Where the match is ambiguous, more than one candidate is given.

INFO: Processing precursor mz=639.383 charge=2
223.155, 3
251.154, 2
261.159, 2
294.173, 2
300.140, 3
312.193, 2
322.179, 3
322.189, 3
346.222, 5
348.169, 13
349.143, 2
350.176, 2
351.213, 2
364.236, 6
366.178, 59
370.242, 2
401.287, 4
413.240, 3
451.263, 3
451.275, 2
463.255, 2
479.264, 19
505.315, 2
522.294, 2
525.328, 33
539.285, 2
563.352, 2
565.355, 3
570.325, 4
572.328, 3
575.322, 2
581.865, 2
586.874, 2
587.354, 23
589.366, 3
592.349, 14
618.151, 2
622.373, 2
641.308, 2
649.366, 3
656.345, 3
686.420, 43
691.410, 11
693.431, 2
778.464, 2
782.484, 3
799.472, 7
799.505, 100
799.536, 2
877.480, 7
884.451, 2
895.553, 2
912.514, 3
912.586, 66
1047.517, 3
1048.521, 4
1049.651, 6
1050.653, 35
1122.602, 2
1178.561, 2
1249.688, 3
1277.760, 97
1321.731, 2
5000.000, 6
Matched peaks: b_3-H2O = 348.169, internal LHI = 364.236, b_3 = 366.178, y_3 = 401.287, internal GELI = 413.240, b_4 = 479.264, y_9^2+ = 525.328, y_5-NH3 = 570.325, y_10^2+ = 581.865, y_5 = 587.354, b_5 = 592.349, y_6 = 686.420, b_6 = 691.410, y_7-NH3 = 782.484, y_7 = 799.505, b_8 = 877.480, y_8-NH3 = 895.553, y_8 = 912.586, y_9 = 1049.651, parent = 1277.760
Proposed peptide: DLHILVGELIR
How sure: 99%
Formula: C58H100N16O16; Monoisotopic mass: 1276.7503 Da; Share of listed intensity explained: 79%; Neutral mass: 1276.751 Da

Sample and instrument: The origin of the sample is Adineta vaga. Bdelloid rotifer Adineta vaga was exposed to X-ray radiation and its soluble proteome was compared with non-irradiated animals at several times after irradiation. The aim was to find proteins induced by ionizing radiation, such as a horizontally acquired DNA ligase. Recorded for this sample: material: whole animal soluble protein extract. Protease for the digest: trypsin. Instrument of acquisition: timsTOF Pro.